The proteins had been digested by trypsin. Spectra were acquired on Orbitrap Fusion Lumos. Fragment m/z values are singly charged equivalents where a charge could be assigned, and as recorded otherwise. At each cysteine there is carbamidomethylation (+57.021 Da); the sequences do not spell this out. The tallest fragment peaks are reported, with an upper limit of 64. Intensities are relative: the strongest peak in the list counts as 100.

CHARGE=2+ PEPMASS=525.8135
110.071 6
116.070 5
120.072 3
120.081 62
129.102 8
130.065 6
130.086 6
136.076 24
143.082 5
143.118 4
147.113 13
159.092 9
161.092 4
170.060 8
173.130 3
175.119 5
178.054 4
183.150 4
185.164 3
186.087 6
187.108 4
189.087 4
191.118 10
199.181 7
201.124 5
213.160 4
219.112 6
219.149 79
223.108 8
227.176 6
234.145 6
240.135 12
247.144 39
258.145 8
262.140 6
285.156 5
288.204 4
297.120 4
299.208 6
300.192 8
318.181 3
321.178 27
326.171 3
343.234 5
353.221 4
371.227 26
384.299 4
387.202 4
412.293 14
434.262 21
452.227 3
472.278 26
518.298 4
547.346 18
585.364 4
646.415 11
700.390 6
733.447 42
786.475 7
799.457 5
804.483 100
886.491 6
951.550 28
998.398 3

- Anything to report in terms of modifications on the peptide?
  None to report.

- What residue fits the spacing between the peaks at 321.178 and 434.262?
  The interval measures 113.084 and matches leucine or isoleucine (L/I), residue mass 113.084.

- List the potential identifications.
  - VFASVLISSK 99%

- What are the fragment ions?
  147.113 (y1+), 234.145 (y2+), 321.178 (y3+), 434.262 (y4+), 547.346 (y5+), 646.415 (y6+), 733.447 (y7+), 804.483 (y8+), 951.550 (y9+), 247.144 (b2+), 318.181 (b3+), 129.102 (y1-H2O+), 130.086 (y1-NH3+), 786.475 (y8-H2O+), 387.202 (b4-H2O+), 219.149 (a2+), 173.130 (IS-CO internal), 185.164 (VL-CO internal), 187.108 (SV internal), 191.118 (FA-CO internal), 199.181 (LI-CO internal), 201.124 (IS internal), 213.160 (VL internal), 219.112 (FA internal), 227.176 (LI internal), 240.135 (ASV-H2O internal), 258.145 (ASV internal), 300.192 (SVL internal), 371.227 (ASVL internal), 120.081 (immonium F)

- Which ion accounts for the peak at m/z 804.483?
  The peak at m/z 804.483 is y8+: the last 8 residues (ASVLISSK), charge 1+.

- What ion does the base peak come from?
  m/z 804.483 is labelled y8+, which refers to the last 8 residues (ASVLISSK), charge 1+.

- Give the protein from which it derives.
  NACHT, LRR and PYD domains-containing protein 4C (Nlrp4c, Q3TKR3), residues 738 to 747.